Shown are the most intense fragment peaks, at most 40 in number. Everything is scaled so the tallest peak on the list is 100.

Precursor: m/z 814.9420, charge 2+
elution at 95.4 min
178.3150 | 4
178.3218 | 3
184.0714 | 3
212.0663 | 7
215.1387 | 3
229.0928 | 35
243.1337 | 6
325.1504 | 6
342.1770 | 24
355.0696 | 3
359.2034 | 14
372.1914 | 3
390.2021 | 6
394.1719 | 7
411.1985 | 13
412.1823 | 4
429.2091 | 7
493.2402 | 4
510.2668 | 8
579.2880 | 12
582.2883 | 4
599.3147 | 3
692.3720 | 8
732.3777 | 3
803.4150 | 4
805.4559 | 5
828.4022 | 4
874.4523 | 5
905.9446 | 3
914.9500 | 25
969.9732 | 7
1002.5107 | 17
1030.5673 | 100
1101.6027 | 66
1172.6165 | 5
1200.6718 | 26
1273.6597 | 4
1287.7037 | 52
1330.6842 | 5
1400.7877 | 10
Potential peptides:
#1 NNLSVAPQLLGYPSR [99%]
Precursor mass error: +0.8 ppm | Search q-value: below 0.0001 | Observed mass: 1627.869 Da | Stretches of unproven order: P7-Q8, G11-Y12, P13-R15
Assignments: 212.0663 is b2-NH3; 229.0928 is b2; 325.1504 is b3-NH3; 342.1770 is b3; 359.2034 is y3; 411.1985 is b4-H2O; 412.1823 is b4-NH3; 429.2091 is b4; 510.2668 is b5-H2O; 579.2880 is y5; 582.2883 is b6-NH3; 599.3147 is b6; 692.3720 is y6; 805.4559 is y7; 1030.5673 is y9; 1101.6027 is y10; 1200.6718 is y11; 1287.7037 is y12; 1400.7877 is y13
Likely interfering peptide: ELFVQPASGDAGTAVGAAAYVSHAR, charge 3, m/z 815.75; its peaks: 243.1337 is b2; 390.2021 is b3; 732.3777 is y6; 803.4150 is y7; 874.4523 is y8; 1002.5107 is y10; 1172.6165 is y12; 1273.6597 is y13; 1330.6842 is y14

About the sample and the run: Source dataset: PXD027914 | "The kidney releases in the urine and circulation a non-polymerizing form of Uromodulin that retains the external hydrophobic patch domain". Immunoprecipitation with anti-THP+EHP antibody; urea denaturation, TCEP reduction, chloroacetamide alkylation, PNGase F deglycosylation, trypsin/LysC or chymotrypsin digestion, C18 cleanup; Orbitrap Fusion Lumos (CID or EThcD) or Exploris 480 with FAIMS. Sample details: organism: Homo sapiens; method: Orbitrap Fusion Lumos, trypsin digest, EThcD. Cleavage enzyme: trypsin. Precursor fragmentation: HCD.